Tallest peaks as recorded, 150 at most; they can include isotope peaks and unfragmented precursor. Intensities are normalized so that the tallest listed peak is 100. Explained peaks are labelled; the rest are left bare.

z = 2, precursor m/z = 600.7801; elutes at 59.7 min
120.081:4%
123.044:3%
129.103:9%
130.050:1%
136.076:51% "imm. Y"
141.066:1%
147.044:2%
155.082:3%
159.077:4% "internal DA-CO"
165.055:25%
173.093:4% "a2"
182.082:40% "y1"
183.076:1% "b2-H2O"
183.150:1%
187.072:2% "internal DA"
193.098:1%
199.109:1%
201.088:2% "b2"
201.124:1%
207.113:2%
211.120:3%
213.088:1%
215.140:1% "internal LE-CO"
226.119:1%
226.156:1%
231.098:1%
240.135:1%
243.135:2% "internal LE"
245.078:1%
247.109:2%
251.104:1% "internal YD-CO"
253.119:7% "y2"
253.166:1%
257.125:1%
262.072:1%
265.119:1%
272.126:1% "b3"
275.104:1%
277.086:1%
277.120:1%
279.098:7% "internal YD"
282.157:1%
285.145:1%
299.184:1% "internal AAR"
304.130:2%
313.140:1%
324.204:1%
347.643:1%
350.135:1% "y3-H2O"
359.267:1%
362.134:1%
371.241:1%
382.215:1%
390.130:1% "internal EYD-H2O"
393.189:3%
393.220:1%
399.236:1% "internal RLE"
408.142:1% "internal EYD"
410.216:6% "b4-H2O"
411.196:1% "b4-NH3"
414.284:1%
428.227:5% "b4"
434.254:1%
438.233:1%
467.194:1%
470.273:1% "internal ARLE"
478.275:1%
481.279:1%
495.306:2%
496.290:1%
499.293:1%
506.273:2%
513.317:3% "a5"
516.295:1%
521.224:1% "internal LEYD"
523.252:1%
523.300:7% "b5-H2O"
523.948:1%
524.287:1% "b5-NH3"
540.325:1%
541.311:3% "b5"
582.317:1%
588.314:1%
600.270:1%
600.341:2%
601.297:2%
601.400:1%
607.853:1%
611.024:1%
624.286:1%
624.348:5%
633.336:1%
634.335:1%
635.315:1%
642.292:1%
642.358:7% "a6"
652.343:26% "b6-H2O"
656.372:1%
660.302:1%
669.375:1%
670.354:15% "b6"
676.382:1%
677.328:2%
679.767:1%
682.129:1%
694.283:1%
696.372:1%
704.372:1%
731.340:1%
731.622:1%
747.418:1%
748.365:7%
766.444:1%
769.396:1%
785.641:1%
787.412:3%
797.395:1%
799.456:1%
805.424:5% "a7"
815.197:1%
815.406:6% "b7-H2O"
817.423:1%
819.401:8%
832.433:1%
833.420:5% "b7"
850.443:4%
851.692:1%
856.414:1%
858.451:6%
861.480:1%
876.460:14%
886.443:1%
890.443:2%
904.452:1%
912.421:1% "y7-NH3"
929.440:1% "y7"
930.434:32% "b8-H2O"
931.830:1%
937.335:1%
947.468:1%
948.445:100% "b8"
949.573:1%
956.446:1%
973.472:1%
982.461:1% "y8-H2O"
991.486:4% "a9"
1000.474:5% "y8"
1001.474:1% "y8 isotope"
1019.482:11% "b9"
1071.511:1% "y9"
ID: EAARLEYDAY
Posterior probability: 0.99
PTMs: none | Formula: C53H77N13O19 | Error: -0.2 ppm

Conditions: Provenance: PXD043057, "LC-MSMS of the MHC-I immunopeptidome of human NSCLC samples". The material is from Homo sapiens. Conditions of this sample: material: lung tumor tissue; clinical group: non-small cell lung carcinoma; extract: MHC class I immunoprecipitation (W6/32), eluted peptides. Digestion enzyme: none used. Instrument: orbitrap.